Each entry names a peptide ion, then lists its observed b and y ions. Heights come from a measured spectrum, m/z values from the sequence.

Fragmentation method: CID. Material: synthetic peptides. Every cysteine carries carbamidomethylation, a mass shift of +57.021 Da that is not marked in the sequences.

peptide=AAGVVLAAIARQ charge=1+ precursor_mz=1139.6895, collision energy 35
398.240 <40> <b5>
487.299 <20> <y4>
511.324 <110> <b6>
558.336 <30> <y5>
582.361 <220> <b7>
629.373 <30> <y6>
653.398 <350> <b8>
742.457 <40> <y7>
766.482 <160> <b9>
837.519 <80> <b10>
841.525 <30> <y8>
940.594 <20> <y9>
993.620 <999> <b11>
997.615 <80> <y10>
1068.652 <20> <y11>

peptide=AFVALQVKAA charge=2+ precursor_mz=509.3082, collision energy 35
161.092 <240> <y2>
219.113 <250> <b2>
289.187 <270> <y3>
318.181 <250> <b3>
350.721 <10> <y7^2>
388.255 <200> <y4>
389.218 <290> <b4>
400.255 <130> <y8^2>
429.266 <579> <b8^2>
464.784 <989> <b9^2>
473.790 <260> <y9^2>
502.302 <70> <b5>
516.314 <150> <y5>
629.398 <310> <y6>
630.361 <320> <b6>
700.435 <440> <y7>
729.429 <759> <b7>
799.504 <330> <y8>
857.524 <999> <b8>
928.561 <230> <b9>

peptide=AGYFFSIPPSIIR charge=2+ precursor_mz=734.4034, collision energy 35
439.198 <20> <b4>
585.372 <20> <y5>
586.266 <50> <b5>
673.298 <30> <b6>
682.425 <999> <y6>
786.382 <220> <b7>
795.509 <70> <y7>
882.541 <110> <y8>
883.435 <30> <b8>
1029.609 <60> <y9>

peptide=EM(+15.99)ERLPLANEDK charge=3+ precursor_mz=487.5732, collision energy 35
253.116 <20> <y4^2>
262.140 <110> <y2>
277.085 <10> <b2>
288.635 <100> <y5^2>
338.160 <30> <b5^2>
386.687 <20> <b6^2>
391.182 <30> <y3>
393.703 <929> <y7^2>
443.229 <50> <b7^2>
450.245 <60> <y8^2>
478.747 <110> <b8^2>
505.225 <350> <y4>
528.296 <170> <y9^2>
576.262 <999> <y5>
592.817 <150> <y10^2>
600.290 <110> <b10^2>
657.803 <899> <b11^2>
666.335 <20> <y11^2>
675.313 <50> <b5>
689.346 <529> <y6>
786.399 <649> <y7>